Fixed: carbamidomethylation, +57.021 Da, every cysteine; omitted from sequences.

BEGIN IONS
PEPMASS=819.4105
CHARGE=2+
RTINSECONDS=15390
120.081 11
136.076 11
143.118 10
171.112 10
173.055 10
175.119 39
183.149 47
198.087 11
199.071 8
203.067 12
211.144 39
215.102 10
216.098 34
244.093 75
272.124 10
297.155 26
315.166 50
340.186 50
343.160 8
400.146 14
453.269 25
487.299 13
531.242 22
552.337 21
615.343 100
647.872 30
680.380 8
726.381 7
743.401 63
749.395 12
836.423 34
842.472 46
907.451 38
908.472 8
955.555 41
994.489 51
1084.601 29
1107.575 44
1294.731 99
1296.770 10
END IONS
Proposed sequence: DSSQLLSASFDQAIR (near certain)
Modified residues: none
Monoisotopic mass: 1636.8057 Da
Mass error: +0.5 ppm
Share of listed intensity explained: 24%
Cleavages seen: 8 of 14
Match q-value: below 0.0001
Observed mass: 1636.806 Da
Residues the ladder does not order: D1-S2, S3-L5, F10-D11, Q12-I14
Ion assignments: 994.49 y9, 1107.58 y10, 175.12 y1, 907.45 y8, 836.42 y7, 531.24 b5, 400.15 b4-H2O, 487.30 y4, 749.40 y6, 203.07 b2, 120.08 immonium F

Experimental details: The sample under study is from Trichoplax sp. H2. Enzyme: trypsin. Instrument: Q Exactive; fragmentation: HCD.